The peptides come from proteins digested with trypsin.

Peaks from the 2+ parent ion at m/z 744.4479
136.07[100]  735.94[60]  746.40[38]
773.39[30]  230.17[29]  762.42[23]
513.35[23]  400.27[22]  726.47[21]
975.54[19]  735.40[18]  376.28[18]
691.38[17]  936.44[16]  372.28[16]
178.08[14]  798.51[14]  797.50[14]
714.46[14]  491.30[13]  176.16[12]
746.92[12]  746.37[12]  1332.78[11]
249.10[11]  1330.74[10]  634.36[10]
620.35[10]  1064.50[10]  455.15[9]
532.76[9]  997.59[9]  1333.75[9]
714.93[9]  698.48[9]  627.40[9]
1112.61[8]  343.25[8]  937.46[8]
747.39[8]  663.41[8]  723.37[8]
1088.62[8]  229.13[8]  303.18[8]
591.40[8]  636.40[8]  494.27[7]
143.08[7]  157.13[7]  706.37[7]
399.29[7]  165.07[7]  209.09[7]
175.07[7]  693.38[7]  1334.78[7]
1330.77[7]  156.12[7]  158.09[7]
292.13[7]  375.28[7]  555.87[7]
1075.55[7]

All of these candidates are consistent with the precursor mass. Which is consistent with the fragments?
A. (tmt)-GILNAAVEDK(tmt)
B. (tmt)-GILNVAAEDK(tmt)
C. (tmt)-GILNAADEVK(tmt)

B, which is (tmt)-GILNVAAEDK(tmt). Count the b and y ions that match: 10 for A, 14 for B and 7 for C.

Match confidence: firm, 99%
Peak assignments: 230.17 (intact tag); 372.28 (a2); 376.28 (y1); 400.27 (b2); 491.30 (y2); 513.35 (b3); 620.35 (y3); 627.40 (b4); 691.38 (y4); 698.48 (a5); 726.47 (b5); 735.94 (precursor-NH3 2+); 762.42 (y5); 797.50 (b6); 798.51 (b6 isotope); 975.54 (y7); 997.59 (b8); 1088.62 (y8); 1112.61 (b9)